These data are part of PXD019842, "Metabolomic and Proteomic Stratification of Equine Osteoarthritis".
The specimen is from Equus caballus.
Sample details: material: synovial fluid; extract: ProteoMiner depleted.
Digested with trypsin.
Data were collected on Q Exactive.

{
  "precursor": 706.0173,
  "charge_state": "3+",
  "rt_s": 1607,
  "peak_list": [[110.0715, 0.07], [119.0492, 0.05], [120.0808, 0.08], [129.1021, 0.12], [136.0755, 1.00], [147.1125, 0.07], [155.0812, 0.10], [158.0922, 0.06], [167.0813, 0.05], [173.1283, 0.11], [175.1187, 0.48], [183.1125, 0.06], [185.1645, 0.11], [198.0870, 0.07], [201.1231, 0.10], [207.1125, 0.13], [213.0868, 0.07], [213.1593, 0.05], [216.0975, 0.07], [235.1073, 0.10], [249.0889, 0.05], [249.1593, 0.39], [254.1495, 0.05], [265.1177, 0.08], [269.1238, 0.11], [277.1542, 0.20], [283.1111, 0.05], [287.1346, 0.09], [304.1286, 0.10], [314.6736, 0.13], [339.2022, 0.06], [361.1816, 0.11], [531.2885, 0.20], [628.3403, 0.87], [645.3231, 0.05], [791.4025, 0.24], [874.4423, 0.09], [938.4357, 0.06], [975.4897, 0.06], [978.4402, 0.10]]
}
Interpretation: LYANTVLSGGTTM[Oxidation]YPGIADR (90%)
Modified residues: oxidation on M13; Monoisotopic mass: 2115.0307 Da; Precursor mass error: -0.3 ppm; Explained intensity: 85%; Bond coverage: 7 of 19; Observed mass: 2115.030 Da; Order taken from the database: L1-Y2, A3-T12, G16-I17, A18-D19
Marked peaks: 175.1187: y1; 361.1816: y3; 531.2885: y5; 628.3403: y6; 314.6736: y6^2+; 791.4025: y7; 938.4357: y8; 277.1542: b2; 158.0922: y1-NH3; 874.4423: y8-CH4SO; 975.4897: y9-CH4SO; 645.3231: b6-NH3; 249.1593: a2; 155.0812: int(PG); 173.1283: int(TV-CO); 183.1125: int(TV-H2O); 185.1645: int(VL-CO); 198.0870: int(NT-H2O); 201.1231: int(TV); 207.1125: int(YA-CO); 213.1593: int(VL); 216.0975: int(NT); 235.1073: int(YA); 249.0889: int(TM[Oxidation]); 269.1238: int(ANT-H2O); 287.1346: int(ANT); 339.2022: int(PGIA); 136.0755: immonium Y